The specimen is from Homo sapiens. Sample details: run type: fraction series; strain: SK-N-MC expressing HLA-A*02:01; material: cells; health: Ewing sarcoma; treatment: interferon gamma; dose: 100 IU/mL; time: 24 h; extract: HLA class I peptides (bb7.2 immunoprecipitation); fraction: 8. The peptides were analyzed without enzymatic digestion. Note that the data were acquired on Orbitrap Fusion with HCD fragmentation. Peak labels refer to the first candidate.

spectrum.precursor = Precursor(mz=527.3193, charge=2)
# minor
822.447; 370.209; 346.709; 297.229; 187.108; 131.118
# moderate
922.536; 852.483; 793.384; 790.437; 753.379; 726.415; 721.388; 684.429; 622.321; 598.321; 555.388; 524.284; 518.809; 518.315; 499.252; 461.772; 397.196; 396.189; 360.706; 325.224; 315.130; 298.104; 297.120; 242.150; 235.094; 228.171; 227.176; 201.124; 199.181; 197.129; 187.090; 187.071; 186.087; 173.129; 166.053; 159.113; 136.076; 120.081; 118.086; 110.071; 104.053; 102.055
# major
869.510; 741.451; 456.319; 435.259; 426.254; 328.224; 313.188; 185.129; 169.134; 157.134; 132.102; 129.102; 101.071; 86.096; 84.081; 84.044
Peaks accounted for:
| m/z | ion |
|---|---|
| 84.044 | E-H2O immonium |
| 84.081 | K-NH3 immonium |
| 86.096 | L/I immonium |
| 101.071 | Q immonium |
| 102.055 | E immonium |
| 132.102 | y1 |
| 157.134 | a2 |
| 169.134 | int PV-CO |
| 185.129 | b2 |
| 186.087 | int QG |
| 187.071 | int GE |
| 197.129 | int PV |
| 228.171 | int VK |
| 242.150 | int LQ |
| 297.120 | int QGE-H2O |
| 313.188 | b3 |
| 315.130 | int QGE |
| 325.224 | int VKP |
| 328.224 | y3 |
| 370.209 | b4 |
| 426.254 | y8-H2O(2+) |
| 435.259 | y8(2+) |
| 456.319 | y4 |
| 461.772 | b9(2+) |
| 499.252 | b5 |
| 518.315 | p-H2O(2+) |
| 518.809 | p-NH3(2+) |
| 555.388 | y5 |
| 598.321 | b6 |
| 684.429 | y6 |
| 726.415 | b7 |
| 741.451 | y7 |
| 852.483 | y8-NH3 |
| 869.510 | y8 |
| 922.536 | b9 |
Sequences that fit:
- ALQGEVKPVL (99%)
Modified residues: none; Molecular formula: C48H84N12O14; Mass error: +1.0 ppm; Matched intensity: 73%; Bonds covered: 7 of 9; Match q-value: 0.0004; Source protein: Serine/threonine-protein phosphatase 2A 65 kDa regulatory subunit A beta isoform (PPP2R1B, P30154); Location: 567-576; Taxon: Homo sapiens; Measured neutral mass: 1052.624 Da; Order not fixed by the main ion series: A1-L2, P8-V9